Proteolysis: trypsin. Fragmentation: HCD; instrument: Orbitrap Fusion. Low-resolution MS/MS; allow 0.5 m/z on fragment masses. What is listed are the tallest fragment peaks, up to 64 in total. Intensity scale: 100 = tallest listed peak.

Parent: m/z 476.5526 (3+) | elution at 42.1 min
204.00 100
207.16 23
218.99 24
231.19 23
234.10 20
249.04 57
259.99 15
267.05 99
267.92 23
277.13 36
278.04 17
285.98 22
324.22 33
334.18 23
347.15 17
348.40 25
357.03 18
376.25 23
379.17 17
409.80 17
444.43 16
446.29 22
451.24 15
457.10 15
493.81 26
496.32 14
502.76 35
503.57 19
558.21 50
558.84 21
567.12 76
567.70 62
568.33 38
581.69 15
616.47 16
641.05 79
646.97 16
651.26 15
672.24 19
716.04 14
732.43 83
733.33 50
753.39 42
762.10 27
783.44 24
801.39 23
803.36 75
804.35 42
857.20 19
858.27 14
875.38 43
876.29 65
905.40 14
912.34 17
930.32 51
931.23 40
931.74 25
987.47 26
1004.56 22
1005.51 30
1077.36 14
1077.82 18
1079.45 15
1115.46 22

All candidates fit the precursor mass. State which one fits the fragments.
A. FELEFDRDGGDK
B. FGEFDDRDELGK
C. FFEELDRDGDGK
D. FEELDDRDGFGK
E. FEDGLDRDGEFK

C fits best. How many b and y ions match? 6 for A, 4 for B, 10 for C, 5 for D and 6 for E.

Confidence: 0.99
Assignments: y_2 204.00, a_2 267.05, y_11^2+ or b_11^2+ 641.05, y_10^2+ 567.12, y_8 875.38, y_9^2+ 502.76, y_6^2+ 324.22, y_7 762.10, y_4 376.25